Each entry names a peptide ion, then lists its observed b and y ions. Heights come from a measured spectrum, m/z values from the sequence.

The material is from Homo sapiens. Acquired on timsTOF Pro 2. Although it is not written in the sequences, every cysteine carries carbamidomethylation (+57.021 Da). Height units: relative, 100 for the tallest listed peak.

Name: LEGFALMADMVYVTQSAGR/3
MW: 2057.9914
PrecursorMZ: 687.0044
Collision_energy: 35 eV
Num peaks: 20
243.134 41 b2
390.210 32 y4
447.224 19 b4
518.261 28 b5
518.268 70 y5
619.316 100 y6
631.345 16 b6
714.834 17 y13(2+)
718.384 35 y7
762.385 3 b7
833.423 15 b8
881.448 44 y8
908.940 39 y17(2+)
948.450 42 b9
980.516 11 y9
1079.490 29 b10
1111.556 28 y10
1178.558 18 b11
1226.583 19 y11
1341.622 15 b12

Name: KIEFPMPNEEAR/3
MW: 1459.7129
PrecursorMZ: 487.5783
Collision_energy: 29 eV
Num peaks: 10
371.229 15 b3
375.199 15 y3
472.219 24 y8(2+)
504.241 15 y4
518.297 100 b4
615.350 20 b5
618.284 44 y5
715.337 27 y6
746.391 43 b6
846.377 14 y7

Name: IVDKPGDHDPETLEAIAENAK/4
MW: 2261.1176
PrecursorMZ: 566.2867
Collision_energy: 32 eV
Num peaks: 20
218.150 21 y2
328.187 14 b3
332.193 24 y3
461.235 24 y4
489.238 19 b9(2+)
532.273 100 y5
537.764 19 b10(2+)
602.286 32 b11(2+)
645.357 28 y6
652.810 27 b12(2+)
700.849 37 y13(2+)
709.352 26 b13(2+)
716.394 63 y7
725.383 14 b7
773.873 2 b14(2+)
809.391 25 b15(2+)
845.436 16 y8
862.442 10 b8
958.520 11 y9
977.469 9 b9

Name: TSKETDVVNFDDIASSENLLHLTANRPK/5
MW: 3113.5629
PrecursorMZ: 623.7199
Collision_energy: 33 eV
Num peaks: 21
446.225 25 b4
468.772 50 y8(2+)
487.743 75 b9(2+)
547.272 25 b5
638.878 41 y11(2+)
662.299 54 b6
676.304 65 b12(2+)
686.394 68 y6
703.399 57 y12(2+)
746.915 50 y13(2+)
761.368 72 b7
790.431 56 y14(2+)
799.478 17 y7
825.950 100 y15(2+)
860.436 11 b8
936.537 42 y8
974.479 49 b9
1033.482 5 b19(2+)
1049.621 22 y9
1162.705 44 y10
1236.574 5 b11

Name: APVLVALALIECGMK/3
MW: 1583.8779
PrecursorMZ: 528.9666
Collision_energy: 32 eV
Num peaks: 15
335.175 83 y3
369.170 10 y6(2+)
381.250 71 b4
480.318 67 b5
495.205 19 y4
551.355 99 b6
624.248 73 y5
664.439 41 b7
735.476 25 b8
737.332 70 y6
850.416 10 y7
921.453 100 y8
961.644 9 b10
1034.537 9 y9
1105.574 10 y10

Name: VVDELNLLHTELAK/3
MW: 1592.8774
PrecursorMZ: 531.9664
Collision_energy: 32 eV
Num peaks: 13
460.277 54 y4
462.779 100 y8(2+)
519.801 45 y9(2+)
561.324 78 y5
576.343 76 y10(2+)
640.864 79 y11(2+)
698.378 90 y12(2+)
698.383 62 y6
747.912 50 y13(2+)
811.467 51 y7
924.551 34 y8
1038.594 100 y9
1151.678 44 y10

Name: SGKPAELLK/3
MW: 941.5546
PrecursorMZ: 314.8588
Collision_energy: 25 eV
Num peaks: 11
260.197 83 y2
273.156 57 b3
335.710 97 y6(2+)
370.208 59 b4
373.281 55 y3
441.246 54 b5
502.324 74 y4
570.288 71 b6
573.361 32 y5
670.413 100 y6
683.372 65 b7

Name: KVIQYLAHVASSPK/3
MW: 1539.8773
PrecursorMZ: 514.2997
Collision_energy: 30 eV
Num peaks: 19
244.166 68 y2
331.198 58 y3
398.719 100 y8(2+)
469.313 48 b4
477.282 46 b8(2+)
489.267 72 y5
526.816 37 b9(2+)
536.793 60 y10(2+)
562.335 35 b10(2+)
588.335 40 y6
600.822 99 y11(2+)
632.377 21 b5
657.364 59 y12(2+)
725.394 34 y7
745.461 40 b6
796.431 57 y8
816.498 54 b7
909.515 23 y9
1072.579 33 y10

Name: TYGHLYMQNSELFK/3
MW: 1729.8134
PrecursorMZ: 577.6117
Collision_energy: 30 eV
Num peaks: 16
265.118 49 b2
294.181 47 y2
407.265 47 y3
433.697 61 b7(2+)
459.199 50 b4
536.308 100 y4
572.283 29 b5
623.340 42 y5
705.348 61 y11(2+)
735.346 72 b6
737.383 97 y6
865.441 40 y7
866.387 18 b7
994.445 12 b8
996.482 25 y8
1159.545 29 y9

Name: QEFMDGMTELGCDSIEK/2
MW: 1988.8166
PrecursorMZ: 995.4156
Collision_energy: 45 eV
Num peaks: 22
258.108 70 b2
389.239 30 y3
405.177 47 b3
476.271 64 y4
536.217 31 b4
591.298 53 y5
651.244 27 b5
708.266 39 b6
751.329 31 y6
808.351 100 y7
839.306 40 b7
921.435 51 y8
940.354 45 b8
1050.477 40 y9
1069.396 19 b9
1151.525 49 y10
1182.481 42 b10
1339.587 65 y12
1399.533 29 b12
1454.614 19 y13
1514.560 64 b13
1585.654 34 y14